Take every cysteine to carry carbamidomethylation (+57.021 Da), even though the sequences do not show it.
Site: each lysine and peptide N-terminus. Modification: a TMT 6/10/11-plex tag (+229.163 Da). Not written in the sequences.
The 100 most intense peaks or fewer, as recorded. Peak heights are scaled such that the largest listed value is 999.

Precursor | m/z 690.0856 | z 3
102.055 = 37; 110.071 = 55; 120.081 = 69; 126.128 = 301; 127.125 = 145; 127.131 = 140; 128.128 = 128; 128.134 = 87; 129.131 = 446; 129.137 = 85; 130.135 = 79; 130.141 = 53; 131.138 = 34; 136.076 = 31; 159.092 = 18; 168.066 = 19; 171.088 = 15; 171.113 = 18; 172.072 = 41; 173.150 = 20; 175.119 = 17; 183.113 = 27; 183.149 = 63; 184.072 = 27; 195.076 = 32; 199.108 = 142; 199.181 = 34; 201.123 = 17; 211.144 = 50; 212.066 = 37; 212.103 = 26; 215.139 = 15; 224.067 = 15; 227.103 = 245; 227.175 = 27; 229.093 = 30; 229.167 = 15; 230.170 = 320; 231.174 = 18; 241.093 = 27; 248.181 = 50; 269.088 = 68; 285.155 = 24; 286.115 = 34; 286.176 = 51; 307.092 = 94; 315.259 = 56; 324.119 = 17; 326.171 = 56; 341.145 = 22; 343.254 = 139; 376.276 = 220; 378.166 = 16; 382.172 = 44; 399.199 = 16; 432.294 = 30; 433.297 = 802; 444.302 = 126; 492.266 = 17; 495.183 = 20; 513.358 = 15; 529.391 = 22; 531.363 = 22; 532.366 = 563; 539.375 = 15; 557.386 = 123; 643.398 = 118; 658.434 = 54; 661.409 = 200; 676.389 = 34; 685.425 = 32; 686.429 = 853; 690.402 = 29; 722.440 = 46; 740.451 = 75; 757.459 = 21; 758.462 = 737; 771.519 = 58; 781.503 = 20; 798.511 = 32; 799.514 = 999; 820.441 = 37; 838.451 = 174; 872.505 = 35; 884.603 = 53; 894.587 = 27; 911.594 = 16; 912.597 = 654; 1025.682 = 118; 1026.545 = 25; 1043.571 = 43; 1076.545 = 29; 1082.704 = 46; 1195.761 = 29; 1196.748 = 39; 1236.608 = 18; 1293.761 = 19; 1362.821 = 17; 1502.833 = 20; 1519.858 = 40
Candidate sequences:
* ITLELLIGNNPEVGK [secure, 99%]
PTMs: only the fixed ones
Molecular formula: C88[13C]8H164N20[15N]2O27
Precursor neutral mass: 2067.235 Da
Ion assignments: 102.055 (immonium E), 126.128 (tag reporter), 127.125 (tag reporter), 127.131 (tag reporter), 128.128 (tag reporter), 128.134 (tag reporter), 129.131 (tag reporter), 129.137 (tag reporter), 130.135 (tag reporter), 130.141 (tag reporter), 131.138 (tag reporter), 171.113 (internal-IG), 172.072 (internal-GN), 199.108 (internal-PE-CO), 199.181 (internal-LL-CO), 212.103 (internal-NP), 215.139 (internal-TL), 227.103 (internal-PE), 227.175 (internal-LL), 229.093 (internal-NN), 230.170 (cleaved tag), 231.174 (cleaved tag isotope), 285.155 (internal-IGN), 286.115 (internal-GNN), 315.259 (a_1+), 326.171 (internal-PEV), 341.145 (internal-NPE), 343.254 (b_1+), 376.276 (y_1+), 399.199 (internal-IGNN), 433.297 (y_2+), 444.302 (b_2+), 529.391 (a_3+), 532.366 (y_3+), 539.375 (b_3-H2O+), 557.386 (b_3+), 643.398 (y_4-H2O+), 658.434 (a_4+), 661.409 (y_4+), 686.429 (b_4+), 740.451 (y_5-H2O+), 758.462 (y_5+), 771.519 (a_5+), 781.503 (b_5-H2O+), 799.514 (b_5+), 872.505 (y_6+), 884.603 (a_6+), 894.587 (b_6-H2O+), 912.597 (b_6+), 1025.682 (b_7+), 1026.545 (y_8-NH3+), 1043.571 (y_8+), 1082.704 (b_8+), 1196.748 (b_9+), 1293.761 (b_10-NH3+), 1519.858 (b_12-NH3+)

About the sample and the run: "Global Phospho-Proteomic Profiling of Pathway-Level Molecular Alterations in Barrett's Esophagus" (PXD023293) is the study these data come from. Sample: Homo sapiens. Proteolytic enzyme: trypsin. Mass spectrometer used: Q Exactive HF-X. Fragments with a clear isotope pattern were recalculated as singly charged ions.